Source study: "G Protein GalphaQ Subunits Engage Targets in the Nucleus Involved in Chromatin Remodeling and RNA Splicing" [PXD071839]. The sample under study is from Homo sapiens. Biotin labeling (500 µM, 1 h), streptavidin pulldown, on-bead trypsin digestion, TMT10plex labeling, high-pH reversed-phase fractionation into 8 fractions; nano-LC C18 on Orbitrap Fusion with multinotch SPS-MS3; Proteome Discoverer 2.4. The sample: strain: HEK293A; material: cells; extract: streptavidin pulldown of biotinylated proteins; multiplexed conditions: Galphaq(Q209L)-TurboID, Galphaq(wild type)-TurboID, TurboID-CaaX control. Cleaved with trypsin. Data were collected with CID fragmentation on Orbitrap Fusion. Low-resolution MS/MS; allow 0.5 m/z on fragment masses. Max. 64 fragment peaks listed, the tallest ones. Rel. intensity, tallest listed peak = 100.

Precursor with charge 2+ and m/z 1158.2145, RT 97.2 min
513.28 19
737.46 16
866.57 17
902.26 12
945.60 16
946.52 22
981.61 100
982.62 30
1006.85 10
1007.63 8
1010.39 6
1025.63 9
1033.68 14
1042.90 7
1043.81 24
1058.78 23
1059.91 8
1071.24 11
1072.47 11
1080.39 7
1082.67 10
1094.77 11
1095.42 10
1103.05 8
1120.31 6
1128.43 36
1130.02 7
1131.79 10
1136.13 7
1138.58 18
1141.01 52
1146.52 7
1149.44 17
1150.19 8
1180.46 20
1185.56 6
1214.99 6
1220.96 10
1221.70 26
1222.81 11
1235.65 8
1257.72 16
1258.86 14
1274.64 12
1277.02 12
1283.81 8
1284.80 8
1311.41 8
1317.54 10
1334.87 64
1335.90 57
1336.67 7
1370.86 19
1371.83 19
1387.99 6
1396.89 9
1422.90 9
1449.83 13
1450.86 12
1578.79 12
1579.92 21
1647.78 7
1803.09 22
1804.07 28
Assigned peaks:
- 513.28: y4
- 945.60: y5 +K(+304.21)
- 1058.78: y6 +L
- 1221.70: y7 +Y
- 1334.87: y8 +L
- 1449.83: y9 +D
- 1578.79: y10 +E
- 737.46: b1 +(+304.21)-K(+304.21)
- 866.57: b2 +E
- 981.61: b3 +D
- 1094.77: b4 +L
- 1257.72: b5 +Y
- 1370.86: b6 +L
- 1803.09: b7 +K(+304.21)
- 902.26: b7++
- 1071.24: b10++ +PIQ
- 1149.44: precursor-H2O++
- 982.62: b3 13C
- 1059.91: y6 13C
- 1222.81: y7 13C
- 1258.86: b5 13C
- 1335.90: y8 13C
- 1371.83: b6 13C
- 1450.86: y9 13C
- 1804.07: b7 13C
Peptide: (+304.21)-K(+304.21)EDLYLK(+304.21)PIQR [99%]
Chemical formula: C88[13C]21H182N20[15N]6O27 | Monoisotopic mass: 2314.4194 Da | Protein: Elongation factor 2 (EEF2, P13639) | Location: 439-449